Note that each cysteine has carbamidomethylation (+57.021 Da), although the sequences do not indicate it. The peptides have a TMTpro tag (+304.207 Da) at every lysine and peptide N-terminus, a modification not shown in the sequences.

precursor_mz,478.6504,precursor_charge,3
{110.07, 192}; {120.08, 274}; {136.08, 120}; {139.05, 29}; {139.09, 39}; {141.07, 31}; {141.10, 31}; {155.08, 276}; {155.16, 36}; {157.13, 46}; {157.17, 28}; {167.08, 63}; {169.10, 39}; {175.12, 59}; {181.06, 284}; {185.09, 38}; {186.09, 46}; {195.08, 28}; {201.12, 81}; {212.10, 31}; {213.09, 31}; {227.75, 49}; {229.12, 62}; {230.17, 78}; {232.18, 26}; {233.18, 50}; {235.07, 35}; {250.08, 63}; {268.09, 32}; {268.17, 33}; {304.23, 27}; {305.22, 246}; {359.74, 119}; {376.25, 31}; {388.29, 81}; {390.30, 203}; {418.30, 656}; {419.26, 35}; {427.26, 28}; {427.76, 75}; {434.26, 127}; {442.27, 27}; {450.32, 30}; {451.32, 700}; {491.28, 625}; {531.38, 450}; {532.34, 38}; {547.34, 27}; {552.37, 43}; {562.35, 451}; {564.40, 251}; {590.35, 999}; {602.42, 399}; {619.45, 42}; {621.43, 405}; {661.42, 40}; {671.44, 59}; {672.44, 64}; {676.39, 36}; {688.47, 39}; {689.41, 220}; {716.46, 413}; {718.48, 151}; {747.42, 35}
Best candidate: LIANPGLK - 99%
Modified residues: only the fixed ones
Elemental formula: C54[13C]14H118N12[15N]4O16
Calculated mass: 1432.9263 Da
Explained intensity: 43%
Backbone bonds with an ion: 7 of 7
Source protein: VWFA and cache domain-containing protein 1 (CACHD1, Q5VU97)
Protein positions: 691-698
Taxon: Homo sapiens
Observed mass: 1432.929 Da
Annotation: 451.32 [y1], 418.30 [b1], 531.38 [b2], 716.46 [b4], 621.43 [y3], 602.42 [b3], 564.40 [y2], 305.22 [intact tag], 390.30 [a1], 718.48 [y4], 359.74 [y4^2], 688.47 [a4], 268.17 [int PGL]

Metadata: The sample analysed here came from Homo sapiens. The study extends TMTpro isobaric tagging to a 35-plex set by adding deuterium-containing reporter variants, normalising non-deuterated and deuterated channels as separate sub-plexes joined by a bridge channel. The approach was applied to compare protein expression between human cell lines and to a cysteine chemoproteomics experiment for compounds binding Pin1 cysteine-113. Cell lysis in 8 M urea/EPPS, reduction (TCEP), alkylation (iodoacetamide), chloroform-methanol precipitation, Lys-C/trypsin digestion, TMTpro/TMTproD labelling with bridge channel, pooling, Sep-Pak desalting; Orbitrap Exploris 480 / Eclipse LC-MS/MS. Digestion enzyme: trypsin. Fragmentation: HCD.